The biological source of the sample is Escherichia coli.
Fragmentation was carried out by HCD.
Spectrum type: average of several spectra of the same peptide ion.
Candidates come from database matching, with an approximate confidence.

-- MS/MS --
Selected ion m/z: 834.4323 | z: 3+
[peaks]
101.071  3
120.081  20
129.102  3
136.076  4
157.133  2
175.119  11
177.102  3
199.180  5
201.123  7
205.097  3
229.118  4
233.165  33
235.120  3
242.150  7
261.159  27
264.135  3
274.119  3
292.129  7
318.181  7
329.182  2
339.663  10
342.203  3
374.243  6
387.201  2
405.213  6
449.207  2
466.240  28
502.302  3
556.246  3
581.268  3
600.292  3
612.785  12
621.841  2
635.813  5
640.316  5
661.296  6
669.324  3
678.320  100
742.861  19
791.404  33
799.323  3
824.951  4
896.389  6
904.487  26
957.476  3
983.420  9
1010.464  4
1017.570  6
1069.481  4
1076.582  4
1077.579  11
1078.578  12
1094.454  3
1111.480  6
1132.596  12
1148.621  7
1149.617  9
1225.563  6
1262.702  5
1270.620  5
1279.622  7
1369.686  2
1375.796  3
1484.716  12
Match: FIIQSPHFNDAVDILIPDYQR
Certainty: 0.99
Modifications: none | Formula: C116H173N29O33 | Calculated mass: 2500.2751 Da | Intensity explained: 72% | Bond coverage: 13 of 20 | Protein: Methylglyoxal synthase (mgsA, P0A731) | Residues: 125-145 | Species: Escherichia coli
Annotated peaks:
m/z 678.320: y5
m/z 791.404: y6
m/z 233.165: a2
m/z 466.240: y3
m/z 261.159: b2
m/z 904.487: y7
m/z 120.081: imm(F)
m/z 742.861: b13 2+
m/z 1484.716: b13
m/z 1132.596: y9
m/z 175.119: y1
m/z 339.663: y5 2+
m/z 242.150: internal IQ
m/z 292.129: internal YQ
m/z 201.123: internal DI-CO
m/z 1017.570: y8
m/z 661.296: y5-NH3
m/z 374.243: b3
m/z 1270.620: b11
m/z 635.813: b11 2+
m/z 229.118: internal DI
m/z 136.076: imm(Y)
m/z 581.268: y4
m/z 342.203: internal DIL
m/z 101.071: imm(Q)
m/z 600.292: b10 2+
m/z 235.120: internal PH
m/z 502.302: b4
m/z 264.135: internal YQ-CO
m/z 1369.686: b12
m/z 387.201: y6-H2O 2+
m/z 329.182: internal IQS